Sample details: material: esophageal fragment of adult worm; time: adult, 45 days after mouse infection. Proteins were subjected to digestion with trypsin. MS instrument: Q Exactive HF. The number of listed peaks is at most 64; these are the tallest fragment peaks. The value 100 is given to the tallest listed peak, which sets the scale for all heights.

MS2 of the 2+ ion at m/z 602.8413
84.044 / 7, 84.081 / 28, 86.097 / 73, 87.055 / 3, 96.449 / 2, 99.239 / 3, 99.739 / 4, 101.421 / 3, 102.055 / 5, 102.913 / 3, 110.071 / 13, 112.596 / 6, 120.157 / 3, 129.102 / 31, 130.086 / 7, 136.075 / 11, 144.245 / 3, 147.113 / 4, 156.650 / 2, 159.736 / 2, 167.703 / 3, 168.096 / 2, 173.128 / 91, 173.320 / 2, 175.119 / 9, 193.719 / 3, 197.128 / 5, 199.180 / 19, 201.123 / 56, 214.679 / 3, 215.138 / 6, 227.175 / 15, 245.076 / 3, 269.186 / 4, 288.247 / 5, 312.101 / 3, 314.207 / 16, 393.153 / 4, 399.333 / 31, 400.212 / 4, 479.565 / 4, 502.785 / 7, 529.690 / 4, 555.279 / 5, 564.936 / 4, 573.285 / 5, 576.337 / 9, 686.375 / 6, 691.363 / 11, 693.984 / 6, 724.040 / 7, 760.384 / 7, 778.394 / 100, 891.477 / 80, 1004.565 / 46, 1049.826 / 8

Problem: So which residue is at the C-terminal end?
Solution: Residue: lysine (K).

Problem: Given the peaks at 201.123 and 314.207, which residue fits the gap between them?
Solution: With a residue mass of 113.084, leucine or isoleucine (L/I) matches the gap of 113.084.

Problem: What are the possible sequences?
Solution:
#1 SILISDKEATK (confidence 99%)

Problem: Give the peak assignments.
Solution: 147.113 [y1], 576.337 [y5], 691.363 [y6], 778.394 [y7], 891.477 [y8], 1004.565 [y9], 502.785 [y9(2+)], 201.123 [b2], 314.207 [b3], 129.102 [y1-H2O], 130.086 [y1-NH3], 760.384 [y7-H2O], 173.128 [a2], 199.180 [internal IL-CO], 227.175 [internal IL], 84.044 [E-H2O immonium], 84.081 [K-NH3 immonium], 86.097 [L/I immonium], 102.055 [E immonium]

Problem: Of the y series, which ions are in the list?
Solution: y1, y5, y6, y7, y8 and y9.

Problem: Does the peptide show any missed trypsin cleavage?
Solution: 1 left uncut: after K7.

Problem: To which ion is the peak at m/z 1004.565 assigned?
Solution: What appears at m/z 1004.565 is y9, namely the last 9 residues (LISDKEATK), charge 1+.

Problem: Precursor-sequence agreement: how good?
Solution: Expected m/z 602.8428; deviation -2.5 ppm.